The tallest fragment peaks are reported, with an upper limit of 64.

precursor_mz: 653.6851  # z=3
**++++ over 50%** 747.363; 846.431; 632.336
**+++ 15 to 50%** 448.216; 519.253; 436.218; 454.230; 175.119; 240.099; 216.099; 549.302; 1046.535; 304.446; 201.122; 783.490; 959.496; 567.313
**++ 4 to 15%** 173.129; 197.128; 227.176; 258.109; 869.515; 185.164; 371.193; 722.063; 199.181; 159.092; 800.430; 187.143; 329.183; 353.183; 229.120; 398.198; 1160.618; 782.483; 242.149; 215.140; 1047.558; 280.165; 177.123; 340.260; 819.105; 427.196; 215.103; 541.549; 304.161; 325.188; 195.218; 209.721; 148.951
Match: EQITISQLSLVDLAGSER (confidence 99%)
Modifications: none | Chemical formula: C83H143N23O31 | Calculated mass: 1958.0320 Da | Error: +0.7 ppm | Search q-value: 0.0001 | Protein match: Kinesin-like protein KIF23 (KIF23, Q02241) | Observed mass: 1958.033 Da | Order not fixed by the main ion series: E1-Q2, T4-L10, G15-S16
Annotation: 747.363 -> y(7) | 846.431 -> y(8) | 632.336 -> y(6) | 448.216 -> y(4) | 519.253 -> y(5) | 454.230 -> b(4)-H2O | 175.119 -> y(1) | 240.099 -> b(2)-H2O | 216.099 -> y(4)-NH3^2 | 201.122 -> int IS | 567.313 -> b(5)-H2O | 173.129 -> int IS-CO | 197.128 -> int IT-H2O | 258.109 -> b(2) | 371.193 -> b(3) | 187.143 -> int IT-CO | 329.183 -> int ISQ | 353.183 -> b(3)-H2O | 229.120 -> int DL | 242.149 -> int QI | 215.140 -> int IT | 215.103 -> int VD | 304.161 -> y(2)

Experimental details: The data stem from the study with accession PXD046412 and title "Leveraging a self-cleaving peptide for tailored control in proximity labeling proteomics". Sample: Homo sapiens. Sample details: material: cells; extract: streptavidin pull-down of biotinylated proteins. Peptides were produced with trypsin as the protease. These spectra were measured on Q Exactive HF. Fragments with a clear isotope pattern were recalculated as singly charged ions.